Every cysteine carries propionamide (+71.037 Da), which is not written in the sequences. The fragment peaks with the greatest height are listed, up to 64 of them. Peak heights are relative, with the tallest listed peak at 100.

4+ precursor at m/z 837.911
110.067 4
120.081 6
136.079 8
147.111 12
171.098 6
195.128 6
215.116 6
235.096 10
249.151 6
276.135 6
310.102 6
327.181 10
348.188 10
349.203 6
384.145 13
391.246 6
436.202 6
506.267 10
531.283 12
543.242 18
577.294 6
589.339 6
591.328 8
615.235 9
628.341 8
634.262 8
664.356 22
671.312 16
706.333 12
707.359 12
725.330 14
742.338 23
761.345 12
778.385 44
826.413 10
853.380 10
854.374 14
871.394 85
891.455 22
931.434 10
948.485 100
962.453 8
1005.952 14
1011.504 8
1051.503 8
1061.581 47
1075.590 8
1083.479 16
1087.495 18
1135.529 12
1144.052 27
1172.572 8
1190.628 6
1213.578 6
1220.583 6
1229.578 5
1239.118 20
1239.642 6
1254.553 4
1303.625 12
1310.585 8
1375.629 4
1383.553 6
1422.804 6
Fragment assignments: 948.485 y9, 871.394 b7, 1061.581 y10, 778.385 y7, 742.338 b6, 891.455 y8, 1239.118 y23²⁺, 1087.495 b19²⁺, 543.242 b4, 671.312 b5, 1083.479 b9, 725.330 b19³⁺, 854.374 b7-NH3, 1005.952 b18²⁺, 1303.625 y24²⁺, 147.111 y1, 531.283 y10²⁺, 761.345 y7-NH3, 1135.529 b20-NH3²⁺, 506.267 y4, 826.413 y23³⁺, 853.380 b7-H2O, 1220.583 b22-NH3²⁺, 436.202 b7²⁺, 577.294 y5, 1383.553 b12, 1254.553 b11
Possible sequences:
1) QREEQAEPDGNEEADKIAYLLGLNSADMLK as its M+1 isotope (90%)
PTMs: none | Formula: C141H227N39O53S | Monoisotopic mass: 3346.5987 Da | Share of listed intensity explained: 64% | Bond coverage: 16 of 29 | Observed mass: 3347.615 Da (M+1 peak) | Residues the ladder does not order: Q1-E4, P8-D9, G10-N11, E13-A18, N24-S25, D27-L29

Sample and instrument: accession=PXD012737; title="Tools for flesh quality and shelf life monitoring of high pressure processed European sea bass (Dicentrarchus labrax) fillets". This one is from Dicentrarchus labrax. Experimental condition: run type: pooled QC. Enzymatic digestion was performed using trypsin. The peptides were measured on TripleTOF 5600.